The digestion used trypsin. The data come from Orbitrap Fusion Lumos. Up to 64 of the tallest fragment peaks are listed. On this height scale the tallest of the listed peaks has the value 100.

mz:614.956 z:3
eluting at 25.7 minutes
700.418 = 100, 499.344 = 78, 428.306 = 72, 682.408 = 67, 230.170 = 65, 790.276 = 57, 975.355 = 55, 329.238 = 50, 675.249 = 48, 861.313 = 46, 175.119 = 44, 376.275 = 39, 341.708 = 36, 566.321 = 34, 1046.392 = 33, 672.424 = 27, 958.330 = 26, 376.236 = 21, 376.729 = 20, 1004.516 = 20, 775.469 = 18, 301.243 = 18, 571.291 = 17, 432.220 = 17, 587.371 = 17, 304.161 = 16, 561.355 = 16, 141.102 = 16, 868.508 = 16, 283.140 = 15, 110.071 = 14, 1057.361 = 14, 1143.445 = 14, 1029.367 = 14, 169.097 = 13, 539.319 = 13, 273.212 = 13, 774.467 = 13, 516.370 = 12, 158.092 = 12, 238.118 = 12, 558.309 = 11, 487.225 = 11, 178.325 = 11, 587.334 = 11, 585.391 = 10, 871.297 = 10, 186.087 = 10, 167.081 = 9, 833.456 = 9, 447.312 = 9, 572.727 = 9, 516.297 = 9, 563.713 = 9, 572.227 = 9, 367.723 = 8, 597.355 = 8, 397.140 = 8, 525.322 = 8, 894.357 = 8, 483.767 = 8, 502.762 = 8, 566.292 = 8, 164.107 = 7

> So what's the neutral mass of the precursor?
It comes to 1841.846 Da, via (m/z − 1.00728) × 3.

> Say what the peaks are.
175.119 is y1, 304.161 is y2, 432.220 is y3, 675.249 is y4, 790.276 is y5, 861.313 is y6, 975.355 is y7, 1046.392 is y8, 1143.445 is y9, 572.227 is y9++, 329.238 is b1, 428.306 is b2, 499.344 is b3, 700.418 is b5, 868.508 is b7, 158.092 is y1-NH3, 958.330 is y7-NH3, 1029.367 is y8-NH3, 563.713 is y9-NH3++, 682.408 is b5-H2O, 301.243 is a1, 672.424 is a5, 141.102 is int. PA-CO, 169.097 is int. PA, 186.087 is int. AN, 283.140 is int. PAN, 230.170 is whole tag, 572.727 is y9++ iso1

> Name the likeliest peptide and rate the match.
(tmt)-VVANSPANADY(ph)QER
Confidence in the match: very strong

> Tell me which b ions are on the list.
b1, b2, b3, b5 and b7.